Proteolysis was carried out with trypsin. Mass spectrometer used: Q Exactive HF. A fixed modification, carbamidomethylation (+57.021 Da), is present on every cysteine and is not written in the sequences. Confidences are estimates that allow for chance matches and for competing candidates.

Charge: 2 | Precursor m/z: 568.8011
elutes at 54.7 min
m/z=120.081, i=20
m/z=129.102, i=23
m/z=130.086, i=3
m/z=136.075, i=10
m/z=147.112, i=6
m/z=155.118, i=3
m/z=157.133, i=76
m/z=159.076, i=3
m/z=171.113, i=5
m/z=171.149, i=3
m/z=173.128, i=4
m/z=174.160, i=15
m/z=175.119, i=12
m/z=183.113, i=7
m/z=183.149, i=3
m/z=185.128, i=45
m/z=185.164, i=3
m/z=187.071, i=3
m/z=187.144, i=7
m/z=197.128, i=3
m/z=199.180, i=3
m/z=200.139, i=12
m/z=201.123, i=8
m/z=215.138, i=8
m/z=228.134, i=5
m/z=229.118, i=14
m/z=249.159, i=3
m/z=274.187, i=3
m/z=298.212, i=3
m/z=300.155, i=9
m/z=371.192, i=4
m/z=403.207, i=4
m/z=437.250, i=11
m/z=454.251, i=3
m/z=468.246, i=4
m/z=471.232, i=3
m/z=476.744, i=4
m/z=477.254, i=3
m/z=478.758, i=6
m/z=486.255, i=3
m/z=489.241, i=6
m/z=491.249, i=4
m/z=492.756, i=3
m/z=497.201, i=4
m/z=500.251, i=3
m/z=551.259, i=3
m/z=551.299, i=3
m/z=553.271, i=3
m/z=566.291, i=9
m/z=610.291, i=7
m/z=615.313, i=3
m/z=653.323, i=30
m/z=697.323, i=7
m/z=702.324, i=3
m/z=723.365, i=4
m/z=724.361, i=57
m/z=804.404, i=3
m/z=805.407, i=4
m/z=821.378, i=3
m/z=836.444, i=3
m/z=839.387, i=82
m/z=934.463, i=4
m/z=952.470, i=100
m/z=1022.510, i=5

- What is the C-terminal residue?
  R, arginine.

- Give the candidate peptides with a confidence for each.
  * AILDASEYVR	firm, 99%

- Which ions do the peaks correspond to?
  136.075 (imm Y), 157.133 (a2), 159.076 (internal AS), 175.119 (y1), 185.128 (b2), 187.071 (internal DA), 201.123 (internal LD-CO), 229.118 (internal LD), 274.187 (y2), 298.212 (b3), 300.155 (internal LDA), 437.250 (y3), 476.744 (y8²⁺), 566.291 (y4), 653.323 (y5), 724.361 (y6), 821.378 (y7-H2O), 839.387 (y7), 934.463 (y8-H2O), 952.470 (y8)

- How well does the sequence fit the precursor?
  The mass error is +0.3 ppm, as the calculated m/z is 568.8009.

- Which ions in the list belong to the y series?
  y1, y2, y3, y4, y5, y6, y7 and y8.

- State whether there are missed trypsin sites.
  No missed cleavages.

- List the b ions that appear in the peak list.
  b2 and b3.